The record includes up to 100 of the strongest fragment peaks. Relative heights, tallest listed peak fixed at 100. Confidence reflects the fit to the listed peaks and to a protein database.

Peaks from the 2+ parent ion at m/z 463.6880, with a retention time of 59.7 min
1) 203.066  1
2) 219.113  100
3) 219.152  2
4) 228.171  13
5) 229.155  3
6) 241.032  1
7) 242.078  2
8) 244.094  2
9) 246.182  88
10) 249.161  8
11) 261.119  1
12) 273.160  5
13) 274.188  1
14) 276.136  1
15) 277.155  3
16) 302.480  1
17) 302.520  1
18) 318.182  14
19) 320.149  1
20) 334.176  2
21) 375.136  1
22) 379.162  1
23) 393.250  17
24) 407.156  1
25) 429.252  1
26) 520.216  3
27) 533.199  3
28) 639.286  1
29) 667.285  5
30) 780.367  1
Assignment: DSGFQMNQ, 85% or other, 15%
Mods: none
Chemical formula: C37H55N11O15S
Monoisotopic mass: 925.3600 Da
Backbone bonds with an ion: 4 of 7
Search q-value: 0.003
Order not fixed by the main ion series: D1-S2, Q5-M6, N7-Q8
Annotated peaks: 203.066 (b2), 242.078 (b3-H2O), 244.094 (y2-NH3), 261.119 (y2), 375.136 (y3-NH3), 379.162 (a4), 407.156 (b4), 520.216 (y4), 667.285 (y5)

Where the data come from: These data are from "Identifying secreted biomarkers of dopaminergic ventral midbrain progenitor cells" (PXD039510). The sample originates from Homo sapiens. Sample conditions: method: label-free LC-MS/MS, Q Exactive HF-X. The protein sample was treated with trypsin for digestion. Fragmentation by HCD.